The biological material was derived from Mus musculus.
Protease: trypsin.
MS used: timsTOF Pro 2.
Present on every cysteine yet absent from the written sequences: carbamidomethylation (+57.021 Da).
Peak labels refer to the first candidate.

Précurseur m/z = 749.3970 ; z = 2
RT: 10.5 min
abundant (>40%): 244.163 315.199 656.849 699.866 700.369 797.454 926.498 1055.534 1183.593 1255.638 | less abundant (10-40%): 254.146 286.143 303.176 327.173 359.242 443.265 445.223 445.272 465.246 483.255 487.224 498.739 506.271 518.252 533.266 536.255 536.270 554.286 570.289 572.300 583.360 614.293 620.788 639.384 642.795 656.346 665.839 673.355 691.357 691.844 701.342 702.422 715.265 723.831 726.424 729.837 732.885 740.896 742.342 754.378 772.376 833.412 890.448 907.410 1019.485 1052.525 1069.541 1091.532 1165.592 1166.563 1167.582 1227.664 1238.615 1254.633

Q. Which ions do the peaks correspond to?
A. 244.163 -> y2, 639.384 -> y7, 726.424 -> y8, 797.454 -> y9, 926.498 -> y10, 1055.534 -> y11, 656.346 -> y13^2, 699.866 -> y14^2, 315.199 -> b3, 443.265 -> b4, 572.300 -> b5, 701.342 -> b6, 772.376 -> b7, 487.224 -> b10^2, 1183.593 -> b12, 1254.633 -> b13, 691.357 -> y14-NH3^2, 554.286 -> b5-H2O, 754.378 -> b7-H2O, 1165.592 -> b12-H2O, 1166.563 -> b12-NH3, 673.355 -> a6, 740.896 -> parent-NH3^2

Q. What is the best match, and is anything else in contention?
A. VSKQEEASGGPLAPK
Confidence: confident
Alternatives: none in contention

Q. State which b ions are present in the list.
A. b3, b4, b5, b6, b7, b10, b12 and b13.

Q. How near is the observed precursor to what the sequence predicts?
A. The m/z should be 749.3990 in theory, so the error is -2.7 ppm.

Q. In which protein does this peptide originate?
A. Vasodilator-stimulated phosphoprotein (Vasp, P70460), residues 234 to 248.

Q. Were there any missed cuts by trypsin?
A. Cleavage was missed after K3, for a total of 1.